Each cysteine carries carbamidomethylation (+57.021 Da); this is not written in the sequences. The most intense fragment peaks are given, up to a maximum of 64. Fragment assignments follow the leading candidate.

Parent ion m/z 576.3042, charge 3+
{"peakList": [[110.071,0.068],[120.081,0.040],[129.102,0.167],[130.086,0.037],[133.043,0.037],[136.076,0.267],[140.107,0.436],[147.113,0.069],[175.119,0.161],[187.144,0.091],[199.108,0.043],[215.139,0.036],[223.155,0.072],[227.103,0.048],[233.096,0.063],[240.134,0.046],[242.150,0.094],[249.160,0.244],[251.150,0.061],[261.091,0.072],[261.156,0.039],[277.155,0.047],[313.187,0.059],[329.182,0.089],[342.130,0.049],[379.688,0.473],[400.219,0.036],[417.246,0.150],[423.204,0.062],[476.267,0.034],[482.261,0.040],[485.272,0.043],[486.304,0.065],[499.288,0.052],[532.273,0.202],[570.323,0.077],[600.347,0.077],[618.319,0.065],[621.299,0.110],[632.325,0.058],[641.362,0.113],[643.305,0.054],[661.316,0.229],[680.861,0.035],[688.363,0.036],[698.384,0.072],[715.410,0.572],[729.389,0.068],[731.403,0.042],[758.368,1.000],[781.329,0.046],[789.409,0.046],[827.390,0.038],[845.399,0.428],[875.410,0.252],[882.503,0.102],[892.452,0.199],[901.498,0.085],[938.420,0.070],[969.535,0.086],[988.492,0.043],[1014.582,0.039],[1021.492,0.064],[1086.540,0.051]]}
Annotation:
758.368 → y6
379.688 → y6^2+
845.399 → y7
661.316 → y5
532.273 → y4
175.119 → y1
417.246 → y3
641.362 → b6
882.503 → b8
242.150 → int. LQ
329.182 → int. GK[Propionyl]S
969.535 → b9
570.323 → b5
698.384 → b7
423.204 → y7^2+
313.187 → int. LQA
643.305 → y5-H2O
499.288 → b4
1086.540 → y9
342.130 → int. PED
227.103 → int. PE
277.155 → b5-NH3^2+
240.134 → b2-H2O
485.272 → b9^2+
199.108 → int. PE-CO
482.261 → b4-NH3
827.390 → y7-H2O
400.219 → y3-NH3
476.267 → b9-H2O^2+
Proposed peptide: KELQAAGK[Propionyl]SPEDLER
Match confidence: good
Alternative assignments: n/a
Modifications: propionylation on K8
Elemental formula: C73H123N21O27
Precursor error: +0.6 ppm
Bonds covered: 10 of 14
Taxon: Homo sapiens
Observed mass: 1725.891 Da

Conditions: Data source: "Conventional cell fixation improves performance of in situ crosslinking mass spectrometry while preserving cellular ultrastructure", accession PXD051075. Species listed for the study: Escherichia coli and Homo sapiens. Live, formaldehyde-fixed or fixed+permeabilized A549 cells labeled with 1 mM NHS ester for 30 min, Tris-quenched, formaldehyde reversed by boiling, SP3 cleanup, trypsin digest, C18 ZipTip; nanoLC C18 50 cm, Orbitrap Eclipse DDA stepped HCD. Sample details: strain: A549; material: cells; treatment: no fixation; dose: 1 mM labeling reagent; time: 30 min labeling; medium: Ham's F-12K with 10% FBS. The protein sample was treated with trypsin for digestion. Recorded with HCD fragmentation (instrument: Orbitrap Eclipse).